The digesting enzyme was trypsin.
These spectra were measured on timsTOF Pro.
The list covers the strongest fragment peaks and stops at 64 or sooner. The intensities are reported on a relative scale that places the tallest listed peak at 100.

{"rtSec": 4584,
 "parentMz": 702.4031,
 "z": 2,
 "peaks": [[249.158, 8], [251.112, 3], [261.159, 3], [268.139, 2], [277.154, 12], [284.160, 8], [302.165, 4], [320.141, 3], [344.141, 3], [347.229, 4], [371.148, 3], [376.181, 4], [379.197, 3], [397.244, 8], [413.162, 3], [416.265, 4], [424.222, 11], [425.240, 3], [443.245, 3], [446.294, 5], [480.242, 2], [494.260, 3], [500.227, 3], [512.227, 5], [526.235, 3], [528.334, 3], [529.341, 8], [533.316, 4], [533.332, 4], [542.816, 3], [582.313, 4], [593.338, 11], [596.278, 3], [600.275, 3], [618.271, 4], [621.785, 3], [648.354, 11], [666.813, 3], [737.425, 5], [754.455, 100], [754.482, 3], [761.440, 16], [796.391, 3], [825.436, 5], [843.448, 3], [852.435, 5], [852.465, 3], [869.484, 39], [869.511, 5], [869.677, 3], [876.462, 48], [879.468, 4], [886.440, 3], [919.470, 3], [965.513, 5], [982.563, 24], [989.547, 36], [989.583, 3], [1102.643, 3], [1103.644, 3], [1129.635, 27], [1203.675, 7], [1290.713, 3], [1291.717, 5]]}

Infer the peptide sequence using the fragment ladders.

The uncharged mass of the precursor at m/z 702.4031 (2+) is 1402.792 Da.

y ions, from the C-terminus, starting at water plus a proton (19.018):
y? 347.229: +328.211 = an unresolved gap
y? 446.294: +99.065 = V
y? 533.332: +87.038 = S
y? 648.354: +115.022 = D
y? 761.440: +113.086 = L/I
y? 876.462: +115.022 = D
y? 989.547: +113.085 = L/I
y? 1102.643: +113.096 = L/I
y? 1203.675: +101.032 = T
y? 1290.713: +87.038 = S
From the last y ion to the intact peptide (MH+): 113.09 = L/I

b series, reading in from the N-terminus, initial value a proton (1.007):
b? 302.165: +301.158 = an unresolved gap
b? 528.334: +226.169 = possibly L/I + L/I

Partial sequence: LSTLLDLDSV<328.211>. Each L may be isoleucine.

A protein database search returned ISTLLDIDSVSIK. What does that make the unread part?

328.211 = SIK (calculated 328.211)
Peptide mass: 1402.792 Da (calculated).

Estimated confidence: confident, 99%
Matched peaks:
| m/z | ion |
|---|---|
| 347.23 | y3 |
| 446.29 | y4 |
| 533.33 | y5 |
| 648.35 | y6 |
| 761.44 | y7 |
| 876.46 | y8 |
| 989.55 | y9 |
| 1102.64 | y10 |
| 1203.68 | y11 |
| 1290.71 | y12 |
| 302.17 | b3 |
| 528.33 | b5 |
| 542.82 | y10-H2O^2 |
| 593.34 | y11-H2O^2 |
| 284.16 | b3-H2O |
| 397.24 | b4-H2O |
| 344.14 | DID internal |
| 443.25 | TLLD internal |
| 1103.64 | y10 iso1 |
Likely interfering peptide: YIFIDPQIIQR, 2+, precursor 703.39. Ions: b2 277.15, b3 424.22, y4 529.34, y6 754.46, y7 869.48, y8 982.56, y9 1129.64